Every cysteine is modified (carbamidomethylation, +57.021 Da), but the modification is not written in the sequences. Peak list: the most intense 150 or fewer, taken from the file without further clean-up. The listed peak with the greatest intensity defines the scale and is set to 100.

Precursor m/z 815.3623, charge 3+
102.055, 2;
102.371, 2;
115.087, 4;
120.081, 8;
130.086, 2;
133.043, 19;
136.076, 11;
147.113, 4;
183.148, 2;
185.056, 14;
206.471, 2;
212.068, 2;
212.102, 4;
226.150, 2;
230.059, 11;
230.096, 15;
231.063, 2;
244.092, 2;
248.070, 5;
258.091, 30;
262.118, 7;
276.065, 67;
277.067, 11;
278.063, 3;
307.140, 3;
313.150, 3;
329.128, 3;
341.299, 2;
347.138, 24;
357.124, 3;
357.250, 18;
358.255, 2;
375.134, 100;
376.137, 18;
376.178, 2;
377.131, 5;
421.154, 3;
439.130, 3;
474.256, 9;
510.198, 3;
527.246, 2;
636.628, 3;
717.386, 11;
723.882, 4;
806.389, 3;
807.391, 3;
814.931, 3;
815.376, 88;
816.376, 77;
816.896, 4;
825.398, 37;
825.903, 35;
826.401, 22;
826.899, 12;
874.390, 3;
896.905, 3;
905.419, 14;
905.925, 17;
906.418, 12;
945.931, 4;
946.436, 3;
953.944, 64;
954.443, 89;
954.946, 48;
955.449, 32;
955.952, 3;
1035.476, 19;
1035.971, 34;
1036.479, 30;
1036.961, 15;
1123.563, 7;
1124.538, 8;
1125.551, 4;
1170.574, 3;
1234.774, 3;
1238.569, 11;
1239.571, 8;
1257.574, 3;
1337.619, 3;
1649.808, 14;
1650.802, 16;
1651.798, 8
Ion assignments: 147.113 -> y1, 474.256 -> y4, 717.386 -> y6, 1123.563 -> y9, 1238.569 -> y10, 1649.808 -> y14, 825.398 -> y14^2+, 905.419 -> y15^2+, 953.944 -> y16^2+, 1035.476 -> y17^2+, 276.065 -> b2, 375.134 -> b3, 130.086 -> y1-17, 896.905 -> y15-17^2+, 357.124 -> b3-18, 133.043 -> a1, 248.070 -> a2, 347.138 -> a3, 212.102 -> int(PN), 230.096 -> int(PC-28), 258.091 -> int(PC), 313.150 -> int(PNT), 421.154 -> int(YPC), 527.246 -> int(PNTVD), 102.055 -> imm. E, 120.081 -> imm. F, 136.076 -> imm. Y, 277.067 -> b2 isotope, 376.137 -> b3 isotope, 825.903 -> y14^2+ isotope, 826.401 -> y14^2+ 2nd isotope, 826.899 -> y14^2+ 3rd isotope, 905.925 -> y15^2+ isotope, 906.418 -> y15^2+ 2nd isotope, 954.443 -> y16^2+ isotope, 954.946 -> y16^2+ 2nd isotope, 955.449 -> y16^2+ 3rd isotope, 1035.971 -> y17^2+ isotope, 1036.479 -> y17^2+ 2nd isotope, 1239.571 -> y10 isotope, 1650.802 -> y14 isotope, 1651.798 -> y14 2nd isotope
Rank 1: CDVYPCPNTVDCFVSRPTEK (firm)
Mods: only the fixed ones | Molecular formula: C103H158N28O35S3 | Calculated monoisotopic mass: 2443.0607 Da | Neutral mass: 2443.065 Da | Residues whose order the peaks leave open: C1-D2, P7-V10, C12-V14, S15-R16, P17-E19

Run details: Derived from Homo sapiens. Conditions of this sample: method: Q Exactive, LC-MS/MS. Protease for the digest: trypsin. Fragmentation by HCD.